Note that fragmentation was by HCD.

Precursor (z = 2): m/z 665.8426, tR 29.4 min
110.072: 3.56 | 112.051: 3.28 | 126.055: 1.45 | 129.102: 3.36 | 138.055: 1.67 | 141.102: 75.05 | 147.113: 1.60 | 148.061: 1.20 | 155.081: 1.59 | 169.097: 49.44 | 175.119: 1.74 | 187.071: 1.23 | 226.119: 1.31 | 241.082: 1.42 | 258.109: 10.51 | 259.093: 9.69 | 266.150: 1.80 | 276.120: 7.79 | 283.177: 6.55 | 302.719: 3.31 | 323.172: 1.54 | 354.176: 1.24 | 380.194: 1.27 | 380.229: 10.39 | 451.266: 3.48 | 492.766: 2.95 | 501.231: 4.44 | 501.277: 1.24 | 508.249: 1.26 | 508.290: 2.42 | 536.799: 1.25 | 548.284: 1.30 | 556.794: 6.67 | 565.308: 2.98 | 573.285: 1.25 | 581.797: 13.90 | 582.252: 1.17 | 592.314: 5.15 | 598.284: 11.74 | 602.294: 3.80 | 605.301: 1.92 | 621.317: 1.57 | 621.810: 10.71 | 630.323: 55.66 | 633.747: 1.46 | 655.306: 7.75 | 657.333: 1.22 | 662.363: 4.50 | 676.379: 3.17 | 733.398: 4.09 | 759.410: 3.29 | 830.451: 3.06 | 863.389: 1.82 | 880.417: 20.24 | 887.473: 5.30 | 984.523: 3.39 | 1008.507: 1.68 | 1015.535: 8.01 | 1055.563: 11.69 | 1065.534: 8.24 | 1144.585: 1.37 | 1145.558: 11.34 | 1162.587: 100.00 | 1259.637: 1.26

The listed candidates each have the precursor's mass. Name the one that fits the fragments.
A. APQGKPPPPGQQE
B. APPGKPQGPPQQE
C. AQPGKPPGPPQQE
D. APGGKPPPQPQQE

APPGKPQGPPQQE, candidate B. Matches among the b and y ions: 12 for A, 21 for B, 13 for C and 13 for D.

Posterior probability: 99%
Labelled peaks:
141.102 → a2
148.061 → y1
155.081 → internal PG
169.097 → b2
226.119 → internal PQ
258.109 → y2-H2O
259.093 → y2-NH3
266.150 → b3
276.120 → y2
283.177 → internal PGK
323.172 → b4
354.176 → internal PQQ
380.194 → internal PQGP
380.229 → internal PPGK
451.266 → b5
501.231 → y4
508.290 → internal PGKPQ
565.308 → internal PGKPQG
573.285 → y11-NH3 2+
581.797 → y11 2+
592.314 → b12 2+
598.284 → y5
605.301 → internal PQGPPQ
621.317 → y12-H2O 2+
621.810 → y12-NH3 2+
630.323 → y12 2+
655.306 → y6
657.333 → precursor-NH3 2+
676.379 → b7
733.398 → b8
830.451 → b9
863.389 → y8-NH3
880.417 → y8
1008.507 → y9
1055.563 → b11
1065.534 → y10
1144.585 → y11-H2O
1145.558 → y11-NH3
1162.587 → y11
1259.637 → y12